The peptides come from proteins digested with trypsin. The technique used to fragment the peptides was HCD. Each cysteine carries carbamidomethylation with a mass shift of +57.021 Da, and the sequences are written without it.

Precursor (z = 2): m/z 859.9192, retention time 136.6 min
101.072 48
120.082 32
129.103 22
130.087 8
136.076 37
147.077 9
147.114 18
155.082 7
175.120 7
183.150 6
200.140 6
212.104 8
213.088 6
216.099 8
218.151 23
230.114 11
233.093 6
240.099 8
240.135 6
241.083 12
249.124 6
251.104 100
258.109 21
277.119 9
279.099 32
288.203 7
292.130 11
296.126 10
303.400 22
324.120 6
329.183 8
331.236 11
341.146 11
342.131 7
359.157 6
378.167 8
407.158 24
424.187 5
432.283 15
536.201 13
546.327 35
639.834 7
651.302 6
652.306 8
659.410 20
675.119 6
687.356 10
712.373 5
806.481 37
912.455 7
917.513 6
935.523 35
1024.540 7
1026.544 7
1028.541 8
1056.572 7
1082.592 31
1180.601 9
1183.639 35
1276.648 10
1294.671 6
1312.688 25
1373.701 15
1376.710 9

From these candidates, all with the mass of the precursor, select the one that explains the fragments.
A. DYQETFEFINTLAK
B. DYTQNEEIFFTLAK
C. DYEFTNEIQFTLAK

A. Totals of matched b and y ions: 14 for A, 5 for B and 5 for C.

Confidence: 99%
Fragment ions: 251.104 a2 | 101.072 immonium Q | 806.481 y7 | 136.076 immonium Y | 546.327 y5 | 1183.639 y10 | 935.523 y8 | 279.099 b2 | 120.082 immonium F | 1082.592 y9 | 1312.688 y11 | 407.158 b3 | 218.151 y2 | 129.103 y1-H2O | 258.109 int QE | 659.410 y6 | 147.114 y1 | 432.283 y4 | 536.201 b4 | 331.236 y3 | 230.114 int QE-CO | 341.146 int QET-H2O | 292.130 int YQ | 277.119 int FE | 130.087 y1-NH3 | 378.167 int ETF | 216.099 int NT | 240.099 int QE-H2O | 329.183 int INT | 917.513 y8-H2O | 249.124 int TF | 359.157 int QET | 200.140 y2-H2O | 1294.671 y11-H2O | 424.187 int FEF